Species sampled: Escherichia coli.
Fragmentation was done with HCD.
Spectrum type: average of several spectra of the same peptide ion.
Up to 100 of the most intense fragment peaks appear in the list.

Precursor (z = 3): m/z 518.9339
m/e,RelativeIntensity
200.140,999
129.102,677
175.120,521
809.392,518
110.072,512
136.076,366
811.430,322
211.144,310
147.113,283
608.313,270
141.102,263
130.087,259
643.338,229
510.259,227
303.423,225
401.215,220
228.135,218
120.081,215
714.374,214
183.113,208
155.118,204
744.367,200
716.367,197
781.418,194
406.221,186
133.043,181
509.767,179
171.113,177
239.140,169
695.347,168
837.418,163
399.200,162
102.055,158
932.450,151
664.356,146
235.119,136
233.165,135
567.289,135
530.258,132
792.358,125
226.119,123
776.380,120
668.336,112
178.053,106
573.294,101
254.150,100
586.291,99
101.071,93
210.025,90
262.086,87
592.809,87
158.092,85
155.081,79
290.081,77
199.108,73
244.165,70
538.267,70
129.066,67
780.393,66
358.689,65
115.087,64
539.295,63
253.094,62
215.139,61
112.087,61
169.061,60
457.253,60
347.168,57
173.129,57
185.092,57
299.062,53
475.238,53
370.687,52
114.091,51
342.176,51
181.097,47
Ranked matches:
1) RGKDESAPALEPER (confidence 99%)
PTMs: none; Formula: C64H107N21O24; From protein: Uncharacterized protein YehS (yehS, P33355); Position in protein: 69-82; Organism: Escherichia coli; Order not shown by the fragments: R1-D4, S6-A7, P12-E13
Ion assignments: 102.055 Imm-E | 112.087 Imm-R-NH3 | 158.092 y1-NH3 | 175.120 y1 | 401.215 y3 | 406.221 y7(2+) | 457.253 b4 | 530.258 y4 | 586.291 b5 | 643.338 y5 | 714.374 y6 | 716.367 a7 | 744.367 b7 | 811.430 y7